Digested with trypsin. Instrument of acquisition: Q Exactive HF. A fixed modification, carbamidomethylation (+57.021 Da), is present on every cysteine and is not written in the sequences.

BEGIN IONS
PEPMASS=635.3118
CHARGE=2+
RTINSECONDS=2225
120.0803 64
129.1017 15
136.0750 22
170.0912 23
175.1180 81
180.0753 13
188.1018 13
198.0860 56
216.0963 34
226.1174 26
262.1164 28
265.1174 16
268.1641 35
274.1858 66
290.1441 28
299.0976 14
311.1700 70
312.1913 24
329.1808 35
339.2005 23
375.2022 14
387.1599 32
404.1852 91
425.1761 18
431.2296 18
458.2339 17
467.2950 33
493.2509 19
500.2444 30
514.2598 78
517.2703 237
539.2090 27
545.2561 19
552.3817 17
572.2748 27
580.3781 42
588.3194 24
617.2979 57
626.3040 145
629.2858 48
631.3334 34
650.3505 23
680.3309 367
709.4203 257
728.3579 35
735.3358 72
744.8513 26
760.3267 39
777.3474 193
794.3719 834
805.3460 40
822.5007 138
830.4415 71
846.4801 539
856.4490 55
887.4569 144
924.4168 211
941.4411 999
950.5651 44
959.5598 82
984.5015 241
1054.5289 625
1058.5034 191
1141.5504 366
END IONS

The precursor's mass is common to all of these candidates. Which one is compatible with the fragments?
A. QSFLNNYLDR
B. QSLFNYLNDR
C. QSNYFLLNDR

Option B: QSLFNYLNDR.

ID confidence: confident
Fragment ions: y1 at 175.1180; y2 at 290.1441; y3 at 404.1852; y4 at 517.2703; y5 at 680.3309; y6 at 794.3719; y7 at 941.4411; y8 at 1054.5289; y9 at 1141.5504; b2 at 216.0963; b3 at 329.1808; y3-NH3 at 387.1599; y4-NH3 at 500.2444; y6-NH3 at 777.3474; y7-NH3 at 924.4168; b2-H2O at 198.0860; b3-H2O at 311.1700; b4-H2O at 458.2339; b5-H2O at 572.2748; b6-H2O at 735.3358; a2 at 188.1018; parent-H2O^2 at 626.3040; internal FN at 262.1164; internal LFN at 375.2022; internal FNY at 425.1761; Imm-F at 120.0803; Imm-Y at 136.0750